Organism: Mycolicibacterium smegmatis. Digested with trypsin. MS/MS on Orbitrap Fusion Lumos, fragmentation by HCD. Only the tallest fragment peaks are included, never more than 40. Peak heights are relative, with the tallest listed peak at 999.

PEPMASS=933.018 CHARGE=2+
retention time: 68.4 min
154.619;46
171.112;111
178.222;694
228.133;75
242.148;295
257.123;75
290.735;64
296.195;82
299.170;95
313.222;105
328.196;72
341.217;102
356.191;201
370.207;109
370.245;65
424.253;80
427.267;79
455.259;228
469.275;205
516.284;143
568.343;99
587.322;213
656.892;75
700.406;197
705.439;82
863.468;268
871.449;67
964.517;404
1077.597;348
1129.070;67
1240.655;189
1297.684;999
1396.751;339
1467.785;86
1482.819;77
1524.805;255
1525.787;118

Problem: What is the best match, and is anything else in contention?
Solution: IGAVGAVGYLTYLAGNAVR, firm

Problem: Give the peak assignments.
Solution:
* 171.112 = b2
* 228.133 = internal GAV
* 242.148 = b3
* 299.170 = internal AVGA
* 313.222 = a4
* 328.196 = y3-NH3
* 341.217 = b4
* 356.191 = internal LAGN
* 469.275 = b6
* 516.284 = y5
* 568.343 = b7
* 587.322 = y6
* 700.406 = y7
* 863.468 = y8
* 964.517 = y9
* 1077.597 = y10
* 1240.655 = y11
* 1297.684 = y12
* 1396.751 = y13
* 1467.785 = y14
* 1524.805 = y15

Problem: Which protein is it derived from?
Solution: DoxX family protein (MSMEI_0796, I7G2G0), residues 78 to 96; it is shared, with other genes numbering 1.